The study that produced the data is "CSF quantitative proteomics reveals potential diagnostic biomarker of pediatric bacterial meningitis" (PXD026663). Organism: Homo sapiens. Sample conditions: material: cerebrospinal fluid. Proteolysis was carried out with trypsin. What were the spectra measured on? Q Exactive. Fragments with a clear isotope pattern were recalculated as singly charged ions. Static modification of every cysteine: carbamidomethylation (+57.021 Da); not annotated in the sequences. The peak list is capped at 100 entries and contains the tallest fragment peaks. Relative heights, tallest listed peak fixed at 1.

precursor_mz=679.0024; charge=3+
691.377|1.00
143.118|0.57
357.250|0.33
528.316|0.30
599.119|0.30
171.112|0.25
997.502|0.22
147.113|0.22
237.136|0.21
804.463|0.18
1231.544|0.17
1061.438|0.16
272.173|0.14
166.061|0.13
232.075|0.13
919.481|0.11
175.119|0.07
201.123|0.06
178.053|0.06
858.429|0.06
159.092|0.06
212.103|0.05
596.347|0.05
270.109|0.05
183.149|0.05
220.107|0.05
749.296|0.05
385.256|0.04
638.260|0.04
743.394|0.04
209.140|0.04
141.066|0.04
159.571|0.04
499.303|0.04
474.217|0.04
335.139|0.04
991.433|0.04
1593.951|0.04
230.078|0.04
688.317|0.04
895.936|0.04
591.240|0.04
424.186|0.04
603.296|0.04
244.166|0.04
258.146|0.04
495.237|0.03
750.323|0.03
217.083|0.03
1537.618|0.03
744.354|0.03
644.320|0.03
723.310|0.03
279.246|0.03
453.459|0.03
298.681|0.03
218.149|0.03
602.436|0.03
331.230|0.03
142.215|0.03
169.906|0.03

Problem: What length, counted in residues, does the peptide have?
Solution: Number of residues: 19.

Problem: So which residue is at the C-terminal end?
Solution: K (lysine).

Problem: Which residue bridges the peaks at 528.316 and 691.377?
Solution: The separation is 163.061, consistent with tyrosine (Y) at residue mass 163.063.

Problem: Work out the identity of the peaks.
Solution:
* 147.11 = y1 +K
* 357.25 = y3 +PI
* 528.32 = y5 +GN
* 691.38 = y6 +Y
* 804.46 = y7 +I
* 919.48 = y8 +D
* 171.11 = b2 +AV
* 258.15 = b3 +S
* 644.32 = b6 +EKE
* 743.39 = b7 +V
* 858.43 = b8 +D
* 1231.54 = b12
* 143.12 = a2
* 212.10 = internal-NP
* 217.08 = internal-SE
* 230.08 = internal-ND
* 474.22 = internal-SEKE

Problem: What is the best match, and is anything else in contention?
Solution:
- AVSEKEVDSGNDIYGNPIK - very strong, 99%

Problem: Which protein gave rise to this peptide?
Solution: Metalloproteinase inhibitor 2 (TIMP2, P16035), residues 49 to 67.

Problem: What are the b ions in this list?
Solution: b2, b3, b6, b7, b8 and b12.